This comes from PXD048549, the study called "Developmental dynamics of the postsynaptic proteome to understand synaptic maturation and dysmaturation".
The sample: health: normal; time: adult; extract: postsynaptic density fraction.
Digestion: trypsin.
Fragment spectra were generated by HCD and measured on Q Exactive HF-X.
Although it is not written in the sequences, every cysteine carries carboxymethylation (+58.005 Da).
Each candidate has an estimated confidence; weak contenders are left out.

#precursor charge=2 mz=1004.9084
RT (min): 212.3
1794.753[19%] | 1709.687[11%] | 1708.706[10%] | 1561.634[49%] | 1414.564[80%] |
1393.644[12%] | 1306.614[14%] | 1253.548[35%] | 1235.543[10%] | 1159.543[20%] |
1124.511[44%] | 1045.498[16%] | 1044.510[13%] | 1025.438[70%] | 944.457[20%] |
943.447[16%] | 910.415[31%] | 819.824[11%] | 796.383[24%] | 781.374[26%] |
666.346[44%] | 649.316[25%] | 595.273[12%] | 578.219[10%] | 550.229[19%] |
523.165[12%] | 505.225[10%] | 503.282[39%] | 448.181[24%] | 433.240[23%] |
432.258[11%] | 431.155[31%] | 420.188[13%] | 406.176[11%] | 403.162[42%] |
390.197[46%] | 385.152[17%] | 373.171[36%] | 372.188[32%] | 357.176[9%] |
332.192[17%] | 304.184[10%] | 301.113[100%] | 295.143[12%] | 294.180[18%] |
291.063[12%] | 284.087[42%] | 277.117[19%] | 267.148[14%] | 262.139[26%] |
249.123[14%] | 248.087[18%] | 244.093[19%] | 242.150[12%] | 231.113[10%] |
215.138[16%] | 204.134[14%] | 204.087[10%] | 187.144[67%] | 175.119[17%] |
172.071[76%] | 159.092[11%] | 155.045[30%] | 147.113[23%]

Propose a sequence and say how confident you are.
GNEFFCEVDEDYIQDK (confidence 99%)

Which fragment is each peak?
147.11 is y1 | 262.14 is y2 | 390.20 is y3 | 503.28 is y4 | 666.35 is y5 | 781.37 is y6 | 910.42 is y7 | 1025.44 is y8 | 1124.51 is y9 | 1253.55 is y10 | 1414.56 is y11 | 1561.63 is y12 | 1708.71 is y13 | 172.07 is b2 | 301.11 is b3 | 448.18 is b4 | 372.19 is y3-H2O | 373.17 is y3-NH3 | 649.32 is y5-NH3 | 1235.54 is y10-H2O | 155.05 is b2-NH3 | 284.09 is b3-NH3 | 431.16 is b4-NH3 | 578.22 is b5-NH3 | 420.19 is a4 | 242.15 is internal IQ | 244.09 is internal NE | 249.12 is internal EF-CO | 267.15 is internal FF-CO | 277.12 is internal EF | 291.06 is internal CE | 295.14 is internal FF | 357.18 is internal IQD | 523.17 is internal DEDY

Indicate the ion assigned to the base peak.
Ion b3 is the peak at m/z 301.113: the first 3 residues (GNE), charge 1+.

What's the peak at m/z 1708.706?
mz=1708.706; ion=y13; description=the last 13 residues (FFCEVDEDYIQDK), charge 1+

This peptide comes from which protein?
Casein kinase II subunit beta (Csnk2b, P67871, Mus musculus), residues 18 to 33 (shared; other genes: 2).